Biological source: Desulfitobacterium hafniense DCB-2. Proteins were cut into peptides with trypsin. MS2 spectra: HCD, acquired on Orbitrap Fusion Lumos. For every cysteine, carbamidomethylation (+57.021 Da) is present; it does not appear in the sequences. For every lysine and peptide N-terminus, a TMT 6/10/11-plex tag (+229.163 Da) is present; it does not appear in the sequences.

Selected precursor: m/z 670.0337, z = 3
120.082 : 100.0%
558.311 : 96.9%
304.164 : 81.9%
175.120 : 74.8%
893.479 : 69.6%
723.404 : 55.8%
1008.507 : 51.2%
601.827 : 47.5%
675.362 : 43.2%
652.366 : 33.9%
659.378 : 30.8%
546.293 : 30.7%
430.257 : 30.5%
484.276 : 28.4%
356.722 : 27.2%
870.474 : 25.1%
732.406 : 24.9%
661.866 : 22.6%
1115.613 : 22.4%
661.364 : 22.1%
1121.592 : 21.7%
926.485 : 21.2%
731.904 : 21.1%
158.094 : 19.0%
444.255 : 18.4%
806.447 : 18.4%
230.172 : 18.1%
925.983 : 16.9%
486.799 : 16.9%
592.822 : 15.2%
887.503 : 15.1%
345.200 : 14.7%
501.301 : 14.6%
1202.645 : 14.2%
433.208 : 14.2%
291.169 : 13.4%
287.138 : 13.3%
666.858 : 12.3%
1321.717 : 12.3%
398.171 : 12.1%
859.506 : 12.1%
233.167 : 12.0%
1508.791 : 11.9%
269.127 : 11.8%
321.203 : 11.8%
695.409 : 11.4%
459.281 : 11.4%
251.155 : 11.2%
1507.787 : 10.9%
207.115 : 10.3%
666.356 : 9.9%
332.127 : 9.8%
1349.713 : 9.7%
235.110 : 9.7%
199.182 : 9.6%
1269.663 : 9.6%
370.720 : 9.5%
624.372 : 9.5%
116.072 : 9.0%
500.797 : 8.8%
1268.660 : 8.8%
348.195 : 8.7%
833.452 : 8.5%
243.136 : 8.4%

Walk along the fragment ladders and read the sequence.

The uncharged mass of the precursor at m/z 670.0337 (3+) is 2007.079 Da.

With water plus a proton (19.018) as the starting point, the y ladder from the C-terminus reads:
y1 175.120: +156.102 = R
y2 304.164: +129.044 = possibly E
y3 433.208: +129.044 = E
y4 546.293: +113.085 = L/I
y5 659.378: +113.085 = L/I
y6 806.447: +147.069 = F
y7 893.479: +87.032 = S
y8 1008.507: +115.028 = D
y9 1121.592: +113.085 = L/I
y10 1268.660: +147.068 = F
y(n) 1507.787: +239.127 = a gap, left open
What is left from the last y ion to MH+: 500.30 = a gap that could be D + R, after taking off the terminal +229.16

b ions read from the N-terminal end; the starting point is a proton (1.007):
b1 345.200: +344.193 = D with the terminal +229.16
b2 501.301: +156.101 = R
b(n) 887.503: +386.202 = a gap, left open
b(n) 1115.613: +228.110 = a gap that could be D + L/I, or E + V, or M + P
b(n) 1202.645: +87.032 = S
b(n) 1349.713: +147.068 = F

These singly charged ions give only part of the sequence: DR[239.127 Da]FLDSFLLE[129.044 Da]R. Leu and Ile weigh the same, so both are written L.

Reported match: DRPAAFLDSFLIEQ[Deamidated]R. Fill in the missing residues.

239.127 = PAA (calculated 239.127)
129.044 = Q[Deamidated] (calculated 129.043)
Peptide mass: 2007.063 Da (calculated).

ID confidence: 99%
Peaks accounted for: y1 +R = 175.120; y2 +Q[Deamidated] = 304.164; y3 +E = 433.208; y4 +I = 546.293; y5 +L = 659.378; y6 +F = 806.447; y7 +S = 893.479; y8 +D = 1008.507; y9 +L = 1121.592; y10 +F = 1268.660; y13 +PAA = 1507.787; b1 +D = 345.200; b2 +R = 501.301; b2++ = 251.155; b5++ +PAA = 370.720; b6 +F = 887.503; b6++ = 444.255; b7++ +L = 500.797; b8 +D = 1115.613; b8++ = 558.311; b9 +S = 1202.645; b9++ = 601.827; b10 +F = 1349.713; b10++ = 675.362; b11++ +L = 731.904; y1-NH3 = 158.094; y2-NH3 = 287.138; b2-NH3 = 484.276; b3-NH3++ = 291.169; b4-NH3 = 652.366; b5-NH3 = 723.404; b6-NH3 = 870.474; b9-H2O++ = 592.822; b10-H2O++ = 666.356; a6 = 859.506; a10 = 1321.717; internal-SF-CO = 207.115; internal-SF = 235.110; internal-IE = 243.136; internal-SFL = 348.195; Imm-F = 120.082; tag ion = 230.172; b10-H2O++ isotope = 666.858; b11++ isotope = 732.406; y10 isotope = 1269.663; y13 isotope = 1508.791